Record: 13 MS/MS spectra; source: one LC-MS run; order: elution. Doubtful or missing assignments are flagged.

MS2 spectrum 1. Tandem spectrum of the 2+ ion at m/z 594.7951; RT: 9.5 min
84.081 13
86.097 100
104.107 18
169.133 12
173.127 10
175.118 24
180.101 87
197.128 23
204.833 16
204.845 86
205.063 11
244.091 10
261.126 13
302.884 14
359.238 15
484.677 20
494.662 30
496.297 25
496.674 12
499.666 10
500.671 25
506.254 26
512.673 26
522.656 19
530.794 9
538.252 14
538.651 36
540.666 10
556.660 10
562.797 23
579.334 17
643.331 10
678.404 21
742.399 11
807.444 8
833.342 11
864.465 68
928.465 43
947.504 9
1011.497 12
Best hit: IM[Oxidation]GEVM[Oxidation]HALR [high, 99%]
Calculated monoisotopic mass: 1187.5791 Da; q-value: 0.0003; From protein: LIM domain-binding protein 3 (Ldb3, Q9JKS4); Precursor neutral mass: 1187.576 Da
Matched peaks: 86.10 [immonium L/I], 175.12 [y1], 197.13 [b2-CH4SO], 261.13 [b2], 359.24 [y3], 496.30 [y4], 506.25 [y9-CH4SO²⁺], 538.25 [y9²⁺], 562.80 [p-CH4SO²⁺], 579.33 [y5-CH4SO], 643.33 [y5], 678.40 [y6-CH4SO], 742.40 [y6], 807.44 [y7-CH4SO], 864.47 [y8-CH4SO], 928.47 [y8], 1011.50 [y9-CH4SO]

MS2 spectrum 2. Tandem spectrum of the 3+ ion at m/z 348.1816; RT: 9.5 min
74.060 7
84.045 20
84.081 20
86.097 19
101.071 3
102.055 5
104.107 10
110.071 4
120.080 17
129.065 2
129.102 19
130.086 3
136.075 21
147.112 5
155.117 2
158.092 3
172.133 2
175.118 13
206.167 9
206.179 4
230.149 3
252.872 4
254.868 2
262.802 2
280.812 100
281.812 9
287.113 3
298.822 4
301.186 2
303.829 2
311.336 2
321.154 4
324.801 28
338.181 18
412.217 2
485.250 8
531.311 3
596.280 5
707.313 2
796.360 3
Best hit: TKAEQFYR [high, 99%]
Calculated monoisotopic mass: 1041.5243 Da; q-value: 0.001; From protein: 2-oxoglutarate dehydrogenase-like, mitochondrial (Ogdhl, E9Q7L0); Precursor neutral mass: 1041.523 Da
Matched peaks: 74.06 [a1], 84.05 [immonium E-H2O], 84.08 [immonium K-NH3], 101.07 [immonium Q], 102.06 [immonium E], 120.08 [immonium F], 136.08 [immonium Y], 158.09 [y1-NH3], 175.12 [y1], 230.15 [b2], 301.19 [b3], 321.15 [y2-NH3], 338.18 [y2], 412.22 [b4-H2O], 485.25 [y3], 596.28 [y4-NH3], 796.36 [y6-NH3]

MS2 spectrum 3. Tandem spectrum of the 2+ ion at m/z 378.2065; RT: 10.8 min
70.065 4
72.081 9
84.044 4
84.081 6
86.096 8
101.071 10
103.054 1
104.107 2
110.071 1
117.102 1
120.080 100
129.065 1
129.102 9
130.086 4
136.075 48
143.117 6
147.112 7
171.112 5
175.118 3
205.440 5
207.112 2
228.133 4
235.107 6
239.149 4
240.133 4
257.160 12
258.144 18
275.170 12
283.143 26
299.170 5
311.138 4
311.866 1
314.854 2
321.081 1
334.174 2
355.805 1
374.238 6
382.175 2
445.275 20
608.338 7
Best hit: [Gln->pyro-Glu]-QVNGVQK [low, 50%]; alternatively something else [low, 50%]
Precursor neutral mass: 754.398 Da
Matched peaks: 72.08 [immonium V], 84.04 [a1], 84.08 [immonium K-NH3], 101.07 [immonium Q], 129.10 [y1-H2O], 130.09 [y1-NH3], 147.11 [y1], 257.16 [y2-H2O], 258.14 [y2-NH3], 275.17 [y2], 374.24 [y3], 382.18 [b4]

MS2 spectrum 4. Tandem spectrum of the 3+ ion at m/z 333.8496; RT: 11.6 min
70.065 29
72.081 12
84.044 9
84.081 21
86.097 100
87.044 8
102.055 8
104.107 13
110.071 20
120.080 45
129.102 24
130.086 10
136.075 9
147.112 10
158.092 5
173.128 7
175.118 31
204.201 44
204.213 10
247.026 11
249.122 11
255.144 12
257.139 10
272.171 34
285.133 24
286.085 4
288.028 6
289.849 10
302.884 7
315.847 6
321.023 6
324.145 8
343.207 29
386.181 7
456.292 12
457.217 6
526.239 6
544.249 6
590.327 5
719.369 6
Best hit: HFTASLAPR [high, 99%]
Calculated monoisotopic mass: 998.5298 Da; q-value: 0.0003; From protein: Kelch-like protein 22 (Klhl22, Q99JN2); Precursor neutral mass: 998.527 Da
Matched peaks: 70.07 [immonium P], 86.10 [immonium L/I], 110.07 [immonium H], 120.08 [immonium F], 158.09 [y1-NH3], 175.12 [y1], 249.12 [internal FT], 255.14 [y2-NH3], 257.14 [a2], 272.17 [y2], 285.13 [b2], 343.21 [y3], 386.18 [b3], 456.29 [y4], 457.22 [b4], 526.24 [b5-H2O], 544.25 [b5]

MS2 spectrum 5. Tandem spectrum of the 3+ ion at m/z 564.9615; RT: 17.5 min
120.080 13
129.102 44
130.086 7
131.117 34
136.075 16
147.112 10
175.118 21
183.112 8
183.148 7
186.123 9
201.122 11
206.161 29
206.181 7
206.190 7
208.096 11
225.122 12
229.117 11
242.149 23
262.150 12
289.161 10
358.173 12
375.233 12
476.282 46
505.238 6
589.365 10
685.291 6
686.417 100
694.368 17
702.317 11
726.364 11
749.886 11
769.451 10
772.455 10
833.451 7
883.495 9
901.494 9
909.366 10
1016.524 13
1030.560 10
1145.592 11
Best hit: LQGGKDFNM[Oxidation]PLTISR [high, 99%]
Calculated monoisotopic mass: 1691.8665 Da; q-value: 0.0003; From protein: LIM domain-binding protein 3 (Ldb3, Q9JKS4); Precursor neutral mass: 1691.863 Da
Matched peaks: 120.08 [immonium F], 175.12 [y1], 183.11 [internal IS-H2O], 186.12 [internal GK], 201.12 [internal IS], 225.12 [b2-NH3], 242.15 [b2], 262.15 [y2], 358.17 [internal GGKD], 375.23 [y3], 476.28 [y4], 505.24 [internal KDFN], 589.37 [y5], 686.42 [y6], 694.37 [y13-CH4SO²⁺], 726.36 [y13²⁺], 769.45 [y7-CH4SO], 833.45 [y7], 883.50 [y8-CH4SO], 1030.56 [y9-CH4SO], 1145.59 [y10-CH4SO]

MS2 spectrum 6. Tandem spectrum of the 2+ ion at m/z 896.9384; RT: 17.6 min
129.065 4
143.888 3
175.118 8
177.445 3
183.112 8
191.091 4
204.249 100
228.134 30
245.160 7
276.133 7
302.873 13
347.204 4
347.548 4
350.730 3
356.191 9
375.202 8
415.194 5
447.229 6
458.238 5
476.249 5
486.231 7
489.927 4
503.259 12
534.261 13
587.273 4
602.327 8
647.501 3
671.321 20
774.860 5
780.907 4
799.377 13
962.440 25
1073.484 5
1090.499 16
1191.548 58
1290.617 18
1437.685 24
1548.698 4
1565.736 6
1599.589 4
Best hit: GAVQFVTQYQHSSGQR [high, 99%]
Calculated monoisotopic mass: 1791.8652 Da; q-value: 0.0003; From protein: Protein transport protein Sec23A (Sec23a, Q01405); Precursor neutral mass: 1791.862 Da
Matched peaks: 129.07 [b2], 175.12 [y1], 228.13 [b3], 276.13 [internal QF], 356.19 [b4], 375.20 [internal VQF], 447.23 [y4], 476.25 [internal QFVT], 486.23 [b5-NH3], 503.26 [b5], 534.26 [y5], 587.27 [y10-H2O²⁺], 602.33 [b6], 671.32 [y6], 774.86 [y13-NH3²⁺], 799.38 [y7], 962.44 [y8], 1090.50 [y9], 1191.55 [y10], 1290.62 [y11], 1437.69 [y12], 1565.74 [y13]

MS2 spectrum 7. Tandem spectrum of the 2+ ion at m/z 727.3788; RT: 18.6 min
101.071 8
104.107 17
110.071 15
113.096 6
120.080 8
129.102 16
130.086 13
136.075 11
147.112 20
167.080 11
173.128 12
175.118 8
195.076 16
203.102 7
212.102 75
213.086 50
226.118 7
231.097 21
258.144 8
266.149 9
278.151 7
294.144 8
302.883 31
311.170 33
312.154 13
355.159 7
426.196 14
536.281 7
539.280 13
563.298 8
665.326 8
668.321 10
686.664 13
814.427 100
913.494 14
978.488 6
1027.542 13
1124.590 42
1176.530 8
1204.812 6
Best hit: ETVPNVPQEALEK [high, 99%]
Calculated monoisotopic mass: 1452.7460 Da; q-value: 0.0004; From protein: von Willebrand factor A domain-containing protein 8 (Vwa8, Q8CC88); Precursor neutral mass: 1452.743 Da
Matched peaks: 101.07 [immonium Q], 129.10 [y1-H2O], 130.09 [y1-NH3], 147.11 [y1], 203.10 [a2], 212.10 [internal PN], 213.09 [b2-H2O], 226.12 [internal PQ], 231.10 [b2], 258.14 [y2-H2O], 311.17 [internal VPN], 312.15 [b3-H2O], 355.16 [internal PQE], 426.20 [internal PQEA], 536.28 [internal PNVPQ], 539.28 [internal PQEAL], 665.33 [internal PNVPQE], 668.32 [internal PQEALE], 814.43 [y7], 913.49 [y8], 1027.54 [y9], 1124.59 [y10]

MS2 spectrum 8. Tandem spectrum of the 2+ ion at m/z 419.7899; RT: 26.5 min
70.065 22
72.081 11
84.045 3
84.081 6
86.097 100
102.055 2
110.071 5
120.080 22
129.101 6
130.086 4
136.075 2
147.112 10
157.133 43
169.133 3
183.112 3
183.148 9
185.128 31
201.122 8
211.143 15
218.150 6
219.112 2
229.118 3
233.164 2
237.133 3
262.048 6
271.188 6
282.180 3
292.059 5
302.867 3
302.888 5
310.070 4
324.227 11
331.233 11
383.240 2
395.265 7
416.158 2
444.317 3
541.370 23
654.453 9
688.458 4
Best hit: ALLPILAK [high, 99%]
Calculated monoisotopic mass: 837.5688 Da; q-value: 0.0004; From protein: Pentatricopeptide repeat-containing protein 1, mitochondrial (Ptcd1, Q8C2E4); Precursor neutral mass: 837.565 Da
Matched peaks: 70.07 [immonium P], 84.08 [immonium K-NH3], 86.10 [immonium L/I], 129.10 [y1-H2O], 130.09 [y1-NH3], 147.11 [y1], 157.13 [a2], 183.15 [internal LP-CO], 185.13 [b2], 201.12 [y2-NH3], 211.14 [internal LP], 218.15 [y2], 271.19 [y5²⁺], 324.23 [internal LLP], 331.23 [y3], 395.27 [b4], 444.32 [y4], 541.37 [y5], 654.45 [y6]

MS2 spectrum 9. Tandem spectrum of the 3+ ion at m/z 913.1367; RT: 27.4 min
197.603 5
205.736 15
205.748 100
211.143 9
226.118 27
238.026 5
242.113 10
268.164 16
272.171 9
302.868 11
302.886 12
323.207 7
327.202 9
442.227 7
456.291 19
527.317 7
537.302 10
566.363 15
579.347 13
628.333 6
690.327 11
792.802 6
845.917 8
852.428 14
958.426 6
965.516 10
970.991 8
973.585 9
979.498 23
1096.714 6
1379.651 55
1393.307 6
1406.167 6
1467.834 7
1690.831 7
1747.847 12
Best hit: LSSGPLPQPLGPLTPDSDIHSGDALPR [fairly high, 90%]
Calculated monoisotopic mass: 2736.4083 Da; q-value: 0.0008; From protein: Myosin light chain kinase 3 (Mylk3, Q3UIZ8); Precursor neutral mass: 2736.388 Da
Matched peaks: 242.11 [internal SGP], 268.16 [internal GPL], 272.17 [y2], 442.23 [b5], 456.29 [y4], 537.30 [b6-H2O], 579.35 [internal PLGPLT], 628.33 [y6], 690.33 [y13²⁺], 845.92 [y16²⁺], 852.43 [y8], 965.52 [y9], 970.99 [y19-NH3²⁺], 979.50 [y19²⁺], 1379.65 [y13], 1690.83 [y16], 1747.85 [y17]

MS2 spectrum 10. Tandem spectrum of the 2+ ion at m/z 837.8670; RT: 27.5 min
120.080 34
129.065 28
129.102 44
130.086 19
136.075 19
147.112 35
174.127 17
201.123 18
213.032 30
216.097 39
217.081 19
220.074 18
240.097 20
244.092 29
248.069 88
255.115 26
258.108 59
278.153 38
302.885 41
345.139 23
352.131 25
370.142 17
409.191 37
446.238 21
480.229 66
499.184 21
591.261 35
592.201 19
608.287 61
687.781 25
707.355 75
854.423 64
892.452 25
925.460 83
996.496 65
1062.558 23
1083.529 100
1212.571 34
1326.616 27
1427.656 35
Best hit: SC[Carbamidomethyl]TNESAAFVQAMMK [high, 99%]
Calculated monoisotopic mass: 1673.7211 Da; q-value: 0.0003; From protein: Carnitine O-palmitoyltransferase 1, muscle isoform (Cpt1b, Q924X2); Precursor neutral mass: 1673.719 Da
Matched peaks: 120.08 [immonium F], 129.10 [y1-H2O], 130.09 [y1-NH3], 147.11 [y1], 216.10 [internal TN], 217.08 [internal ES], 220.07 [a2], 244.09 [internal NE], 248.07 [b2], 278.15 [y2], 345.14 [internal TNE], 409.19 [y3], 446.24 [internal AFVQ], 480.23 [y4], 591.26 [y5-NH3], 592.20 [b5], 608.29 [y5], 707.36 [y6], 854.42 [y7], 925.46 [y8], 996.50 [y9], 1083.53 [y10], 1212.57 [y11], 1326.62 [y12], 1427.66 [y13]

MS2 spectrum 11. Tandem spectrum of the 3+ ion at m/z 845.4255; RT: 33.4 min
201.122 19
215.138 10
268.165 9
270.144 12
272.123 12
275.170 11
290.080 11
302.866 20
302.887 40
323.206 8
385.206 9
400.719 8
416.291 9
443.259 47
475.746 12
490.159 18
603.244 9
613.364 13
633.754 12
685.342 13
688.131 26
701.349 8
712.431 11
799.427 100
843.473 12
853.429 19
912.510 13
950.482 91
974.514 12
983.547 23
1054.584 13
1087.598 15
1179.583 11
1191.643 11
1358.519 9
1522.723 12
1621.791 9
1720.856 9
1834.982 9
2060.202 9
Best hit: LSSAAEAAIVVLDDSAAPPAPFEHR [fairly high, 90%]
Calculated monoisotopic mass: 2533.2813 Da; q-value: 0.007; From protein: Myosin light chain kinase 3 (Mylk3, Q3UIZ8); Precursor neutral mass: 2533.255 Da
Matched peaks: 201.12 [b2], 270.14 [b3-H2O], 272.12 [internal AAE], 385.21 [internal EAAI], 475.75 [y8²⁺], 685.34 [y5], 701.35 [b8], 853.43 [y7], 950.48 [y8], 1179.58 [y11], 1522.72 [y14], 1621.79 [y15], 1720.86 [y16]

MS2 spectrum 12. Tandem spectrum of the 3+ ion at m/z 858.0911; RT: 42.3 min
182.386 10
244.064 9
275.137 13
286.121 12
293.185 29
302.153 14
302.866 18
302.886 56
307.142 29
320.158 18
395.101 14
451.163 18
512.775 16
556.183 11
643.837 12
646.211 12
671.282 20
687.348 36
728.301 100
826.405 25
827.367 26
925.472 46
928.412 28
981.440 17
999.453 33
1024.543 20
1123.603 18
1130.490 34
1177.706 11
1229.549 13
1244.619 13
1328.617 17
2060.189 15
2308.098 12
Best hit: GVYPGSPTSWLVVVMATVGSNYC[Carbamidomethyl]K [fairly high, 90%]
Calculated monoisotopic mass: 2571.2502 Da; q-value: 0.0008; From protein: Carnitine O-palmitoyltransferase 1, muscle isoform (Cpt1b, Q924X2); Precursor neutral mass: 2571.251 Da
Matched peaks: 302.15 [b3-H2O], 307.14 [y2], 320.16 [b3], 671.28 [y5], 728.30 [y6], 827.37 [y7], 928.41 [y8], 981.44 [y9-H2O], 999.45 [y9], 1130.49 [y10], 1229.55 [y11], 1244.62 [b12], 1328.62 [y12]

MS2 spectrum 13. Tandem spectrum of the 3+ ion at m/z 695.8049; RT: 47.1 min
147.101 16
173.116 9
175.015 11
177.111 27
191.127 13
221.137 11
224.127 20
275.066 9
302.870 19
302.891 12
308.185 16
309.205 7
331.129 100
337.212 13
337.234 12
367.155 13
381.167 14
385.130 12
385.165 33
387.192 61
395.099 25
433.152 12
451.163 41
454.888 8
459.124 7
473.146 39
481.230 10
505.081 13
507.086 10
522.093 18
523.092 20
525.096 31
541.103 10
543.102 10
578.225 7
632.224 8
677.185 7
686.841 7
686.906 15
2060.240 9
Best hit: no reliable match
Precursor neutral mass: 2084.393 Da

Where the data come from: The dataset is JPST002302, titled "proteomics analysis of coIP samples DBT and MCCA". The biological material was derived from Mus musculus. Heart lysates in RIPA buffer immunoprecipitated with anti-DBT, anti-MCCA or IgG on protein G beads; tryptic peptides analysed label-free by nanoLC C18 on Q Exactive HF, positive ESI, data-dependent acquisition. The sample: treatment: anti-DBT antibody pull-down. The peptides result from digestion with trypsin. Dissociation method: HCD.